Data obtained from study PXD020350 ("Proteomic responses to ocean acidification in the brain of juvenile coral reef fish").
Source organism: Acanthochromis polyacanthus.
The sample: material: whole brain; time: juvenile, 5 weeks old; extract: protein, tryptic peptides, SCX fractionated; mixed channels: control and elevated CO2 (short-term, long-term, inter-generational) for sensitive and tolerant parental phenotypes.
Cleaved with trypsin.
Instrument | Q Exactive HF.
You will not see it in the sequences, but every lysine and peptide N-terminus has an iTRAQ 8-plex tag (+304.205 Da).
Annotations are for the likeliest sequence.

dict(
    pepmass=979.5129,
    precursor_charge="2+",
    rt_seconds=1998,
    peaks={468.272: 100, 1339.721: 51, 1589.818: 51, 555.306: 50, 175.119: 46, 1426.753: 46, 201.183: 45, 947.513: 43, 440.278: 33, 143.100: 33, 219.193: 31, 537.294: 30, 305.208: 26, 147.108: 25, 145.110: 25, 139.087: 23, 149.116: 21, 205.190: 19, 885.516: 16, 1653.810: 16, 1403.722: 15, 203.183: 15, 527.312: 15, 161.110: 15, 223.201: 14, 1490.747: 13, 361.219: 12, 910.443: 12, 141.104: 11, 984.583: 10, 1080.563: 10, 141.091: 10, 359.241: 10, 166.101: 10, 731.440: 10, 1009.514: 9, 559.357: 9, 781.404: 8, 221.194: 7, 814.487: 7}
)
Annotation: [(175.119, "y1 +R"), (359.241, "y3 +AL"), (559.357, "y5 +VT"), (731.440, "y7 +AT"), (1403.722, "y13"), (1490.747, "y14 +S"), (468.272, "b1 +Y"), (555.306, "b2 +S"), (781.404, "b4 +PE"), (910.443, "b5 +E"), (1009.514, "b6 +V"), (1080.563, "b7 +A"), (885.516, "y9-CH4SO"), (984.583, "y10-CH4SO"), (1339.721, "y13-CH4SO"), (1426.753, "y14-CH4SO"), (537.294, "b2-H2O"), (440.278, "a1"), (527.312, "a2"), (947.513, "precursor-CH4SO²⁺")]
Matches:
1. YSPEEVAM(ox)ATVTALR (prob. 0.99)
Modifications: oxidation on M8 | Calculated monoisotopic mass: 1957.0133 Da | Share of listed intensity explained: 56% | Bond coverage: 10 of 14 | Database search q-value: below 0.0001 | Protein: Fructose-bisphosphate aldolase (A0A3Q1EBL1) | Location: 244-258 | Species: Acanthochromis polyacanthus | Measured neutral mass: 1957.011 Da